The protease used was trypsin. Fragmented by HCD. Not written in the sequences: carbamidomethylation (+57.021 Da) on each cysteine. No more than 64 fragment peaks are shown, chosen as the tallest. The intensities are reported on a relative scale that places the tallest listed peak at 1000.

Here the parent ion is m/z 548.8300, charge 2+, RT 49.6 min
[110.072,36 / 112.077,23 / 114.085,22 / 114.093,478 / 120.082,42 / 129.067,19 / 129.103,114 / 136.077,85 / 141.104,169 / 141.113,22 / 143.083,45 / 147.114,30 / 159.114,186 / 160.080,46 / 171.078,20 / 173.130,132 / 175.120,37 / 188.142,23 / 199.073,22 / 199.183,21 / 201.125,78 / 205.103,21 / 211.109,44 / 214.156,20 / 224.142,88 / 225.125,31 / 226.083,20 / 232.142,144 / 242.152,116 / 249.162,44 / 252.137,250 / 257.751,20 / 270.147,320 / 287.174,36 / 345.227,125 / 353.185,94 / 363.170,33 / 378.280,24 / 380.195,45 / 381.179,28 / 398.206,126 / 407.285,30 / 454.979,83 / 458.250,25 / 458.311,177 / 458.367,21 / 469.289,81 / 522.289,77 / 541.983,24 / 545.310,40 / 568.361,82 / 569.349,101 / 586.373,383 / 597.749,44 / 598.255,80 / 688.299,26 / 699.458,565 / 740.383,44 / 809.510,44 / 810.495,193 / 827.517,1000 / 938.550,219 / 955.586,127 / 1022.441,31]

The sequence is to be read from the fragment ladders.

Precursor neutral mass is 1095.645 Da (m/z 548.8300, charge state 2+).

y series, reading in from the C-terminus, initial value water plus a proton (19.018):
y1 175.120: +156.102 = R
y2 232.142: +57.022 = G
y3 345.227: +113.085 = L/I
y4 458.311: +113.084 = L/I
y5 586.373: +128.062 = Q
y6 699.458: +113.085 = L/I
y7 827.517: +128.059 = Q
y8 955.586: +128.069 = Q
Intact peptide (MH+) less the final y ion: 141.07 = V with the terminal +42.01

b series, N-terminal residue first, counted from a proton (1.007):
b ion 270.147: +269.140 = an unassigned stretch
b ion 398.206: +128.059 = Q

Record: peptide [Acetyl]-VQQIQLLGR, matched; mass 1095.640 Da, calculated. The masses do not tell L from I, so that choice is not read from the ladders.

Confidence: 0.99
Ion assignments: 114.09 is a1, 175.12 is y1, 232.14 is y2, 242.15 is a2, 252.14 is b2-H2O, 270.15 is b2, 345.23 is y3, 380.20 is b3-H2O, 381.18 is b3-NH3, 398.21 is b3, 458.31 is y4, 569.35 is y5-NH3, 586.37 is y5, 699.46 is y6, 810.50 is y7-NH3, 827.52 is y7, 938.55 is y8-NH3, 955.59 is y8